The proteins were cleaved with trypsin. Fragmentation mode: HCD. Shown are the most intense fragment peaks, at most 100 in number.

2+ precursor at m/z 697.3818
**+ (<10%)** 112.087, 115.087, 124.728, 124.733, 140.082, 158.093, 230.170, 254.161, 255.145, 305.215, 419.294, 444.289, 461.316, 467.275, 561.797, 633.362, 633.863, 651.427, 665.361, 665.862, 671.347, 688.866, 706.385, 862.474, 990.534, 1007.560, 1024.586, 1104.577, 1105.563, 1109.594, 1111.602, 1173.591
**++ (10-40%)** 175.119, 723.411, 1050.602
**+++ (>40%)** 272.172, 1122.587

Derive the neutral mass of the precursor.
1392.749 Da, calculated as (m/z − 1.00728) × 2.

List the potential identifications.
  [TMTpro]-RFDGVQDPR [0.99]

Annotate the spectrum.
imm. R-NH3 112.087, y1-NH3 158.093, y1 175.119, y2-H2O 254.161, y2-NH3 255.145, y2 272.172, whole tag 305.215, b1 461.316, b7(2+) 561.797, y6 671.347, p-NH3(2+) 688.866, b3-NH3 706.385, b3 723.411, b5-NH3 862.474, b6-NH3 990.534, b6 1007.560, b7-H2O 1104.577, b7-NH3 1105.563, b7 1122.587

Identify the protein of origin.
Membrane-associated progesterone receptor component 1 (PGRMC1, O00264, Homo sapiens), residues 80 to 88.

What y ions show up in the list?
y1, y2 and y6.

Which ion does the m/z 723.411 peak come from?
The peak at m/z 723.411 belongs to b3, i.e. the first 3 residues (RFD), charge 1+.

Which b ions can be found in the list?
b1, b3, b6 and b7.